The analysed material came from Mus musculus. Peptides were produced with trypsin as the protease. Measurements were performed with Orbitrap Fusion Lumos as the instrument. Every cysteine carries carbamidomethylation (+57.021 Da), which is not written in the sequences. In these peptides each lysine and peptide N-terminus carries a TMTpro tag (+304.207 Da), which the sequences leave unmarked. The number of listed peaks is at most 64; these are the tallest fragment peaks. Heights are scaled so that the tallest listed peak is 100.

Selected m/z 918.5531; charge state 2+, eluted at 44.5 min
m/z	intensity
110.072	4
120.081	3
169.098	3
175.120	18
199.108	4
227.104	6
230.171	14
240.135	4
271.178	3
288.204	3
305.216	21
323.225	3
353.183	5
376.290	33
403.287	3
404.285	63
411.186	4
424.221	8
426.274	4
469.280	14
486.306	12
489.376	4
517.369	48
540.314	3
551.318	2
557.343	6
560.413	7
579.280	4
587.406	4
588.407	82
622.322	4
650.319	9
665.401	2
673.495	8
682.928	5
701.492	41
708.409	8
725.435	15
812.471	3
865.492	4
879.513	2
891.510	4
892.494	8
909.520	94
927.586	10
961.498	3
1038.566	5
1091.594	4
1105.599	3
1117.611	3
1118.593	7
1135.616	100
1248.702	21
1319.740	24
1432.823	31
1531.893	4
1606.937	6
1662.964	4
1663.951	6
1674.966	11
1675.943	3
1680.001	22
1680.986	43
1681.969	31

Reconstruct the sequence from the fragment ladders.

The uncharged mass of the precursor at m/z 918.5531 (2+) is 1835.092 Da.

Beginning at water plus a proton (19.018), read the y ions from the C-terminus:
y1 175.120: +156.102 = R
y2 288.204: +113.084 = L/I
y4 486.306: +198.102 = possibly P + T (order not shown)
y5 557.343: +71.037 = A
y7 725.435: +168.092 = possibly A + P (order not shown)
y8 812.471: +87.036 = S
y9 909.520: +97.049 = P
y10 1038.566: +129.046 = E
y11 1135.616: +97.050 = P
y12 1248.702: +113.086 = L/I
y13 1319.740: +71.038 = A
y14 1432.823: +113.083 = L/I
What is left from the last y ion to MH+: 403.28 = V with the terminal +304.21

b series, reading in from the N-terminus, initial value a proton (1.007):
b1 404.285: +403.278 = V with the terminal +304.21
b2 517.369: +113.084 = L/I
b3 588.407: +71.038 = A
b4 701.492: +113.085 = L/I
b6 927.586: +226.094 = possibly E + P (order not shown)

Reading, N- to C-terminus: VLALPEPS[168.092]A[198.102]LR (unresolved stretches are given as masses). L stands for leucine or isoleucine, which have the same mass.

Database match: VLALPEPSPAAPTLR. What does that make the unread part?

Gap 168.092 -> PA (168.090)
Gap 198.102 -> PT (198.100)
Total: 1835.084 Da calculated, 1835.092 Da from the precursor.

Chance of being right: 99%
Peak labels: y1 at 175.12 | y2 at 288.20 | y4 at 486.31 | y5 at 557.34 | y7 at 725.44 | y8 at 812.47 | y9 at 909.52 | y10 at 1038.57 | y11 at 1135.62 | y12 at 1248.70 | y13 at 1319.74 | y14 at 1432.82 | b1 at 404.29 | b2 at 517.37 | b3 at 588.41 | b4 at 701.49 | b6 at 927.59 | y2-NH3 at 271.18 | y4-NH3 at 469.28 | y5-NH3 at 540.31 | y7-NH3 at 708.41 | y9-H2O at 891.51 | y9-NH3 at 892.49 | y11-H2O at 1117.61 | y11-NH3 at 1118.59 | a1 at 376.29 | a2 at 489.38 | a3 at 560.41 | a4 at 673.50 | int PA at 169.10 | int PT at 199.11 | int PE at 227.10 | int PAA at 240.14 | int PSPA at 353.18 | int PEPS at 411.19 | int PSPAA at 424.22 | int PAAPTL at 551.32 | int PEPSPA at 579.28 | intact tag at 305.22